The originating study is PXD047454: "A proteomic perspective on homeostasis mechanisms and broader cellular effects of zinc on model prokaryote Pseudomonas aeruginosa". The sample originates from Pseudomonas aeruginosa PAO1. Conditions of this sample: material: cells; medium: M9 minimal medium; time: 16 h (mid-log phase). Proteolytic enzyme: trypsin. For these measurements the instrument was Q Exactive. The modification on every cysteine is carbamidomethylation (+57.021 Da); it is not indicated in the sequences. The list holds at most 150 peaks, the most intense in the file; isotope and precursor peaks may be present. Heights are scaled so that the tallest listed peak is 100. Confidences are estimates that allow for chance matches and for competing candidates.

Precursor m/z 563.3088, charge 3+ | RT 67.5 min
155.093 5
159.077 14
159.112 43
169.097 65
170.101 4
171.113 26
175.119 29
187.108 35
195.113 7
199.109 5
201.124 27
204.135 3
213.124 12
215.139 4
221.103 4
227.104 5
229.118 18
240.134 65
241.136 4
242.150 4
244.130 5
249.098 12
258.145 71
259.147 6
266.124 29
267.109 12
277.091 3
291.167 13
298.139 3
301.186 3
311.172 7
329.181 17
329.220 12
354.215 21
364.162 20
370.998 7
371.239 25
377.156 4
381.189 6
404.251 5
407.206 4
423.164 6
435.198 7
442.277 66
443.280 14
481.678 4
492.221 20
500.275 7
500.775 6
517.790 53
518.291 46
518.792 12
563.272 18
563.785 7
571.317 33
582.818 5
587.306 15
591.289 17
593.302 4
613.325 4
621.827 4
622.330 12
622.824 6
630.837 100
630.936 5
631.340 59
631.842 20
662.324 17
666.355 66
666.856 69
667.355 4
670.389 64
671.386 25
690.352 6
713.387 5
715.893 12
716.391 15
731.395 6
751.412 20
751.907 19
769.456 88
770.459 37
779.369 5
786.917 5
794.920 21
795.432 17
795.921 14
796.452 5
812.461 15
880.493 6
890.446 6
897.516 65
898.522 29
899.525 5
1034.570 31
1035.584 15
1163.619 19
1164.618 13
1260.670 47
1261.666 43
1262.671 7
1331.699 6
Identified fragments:
ion	m/z
y(1)	175.119
y(3)	371.239
y(4)	442.277
y(5)	571.317
y(6)	670.389
y(7)	769.456
y(8)	897.516
y(9)	1034.570
y(9)(2+)	517.790
y(10)	1163.619
y(11)	1260.670
y(11)(2+)	630.837
y(12)	1331.699
y(12)(2+)	666.355
y(13)(2+)	715.893
y(14)(2+)	751.412
y(15)(2+)	794.920
b(2)	187.108
b(3)	258.145
y(3)-NH3	354.215
y(8)-NH3	880.493
y(11)-H2O(2+)	621.827
y(11)-NH3(2+)	622.330
b(2)-H2O	169.097
b(3)-H2O	240.134
a(2)	159.112
SA internal	159.077
AV internal	171.113
PE-CO internal	199.109
PE internal	227.104
AVA internal	242.150
EH-H2O internal	249.098
HQ internal	266.124
EH internal	267.109
APE internal	298.139
SAVA internal	329.181
PEH internal	364.162
APEH internal	435.198
PEHQ internal	492.221
PEHQV internal	591.289
PEHQVV internal	690.352
b(2)-H2O+i	170.101
b(3)-H2O+i	241.136
b(3)+i	259.147
y(4)+i	443.280
y(9)(2+)+i	518.291
y(9)(2+)+2i	518.792
y(11)(2+)+i	631.340
y(11)(2+)+2i	631.842
y(12)(2+)+i	666.856
y(12)(2+)+2i	667.355
y(6)+i	671.386
y(13)(2+)+i	716.391
y(7)+i	770.459
y(8)+i	898.522
y(8)+2i	899.525
y(10)+i	1164.618
y(11)+i	1261.666
y(11)+2i	1262.671
Top hit: VSAVAPEHQVVEAPVR
Certainty: 0.99
Chemical formula: C74H122N22O23
Precursor error: -0.4 ppm
Matched intensity: 82%
Backbone bonds with an ion: 14 of 15
Precursor neutral mass: 1686.905 Da
Order taken from the database: P14-V15
Likely interfering peptide: VELENGHVVTAHISGK/3 at m/z 563.97, with y(2) 204.135, b(2) 229.118, y(3) 291.167, y(4) 404.251, b(7) 779.369, y(8) 812.461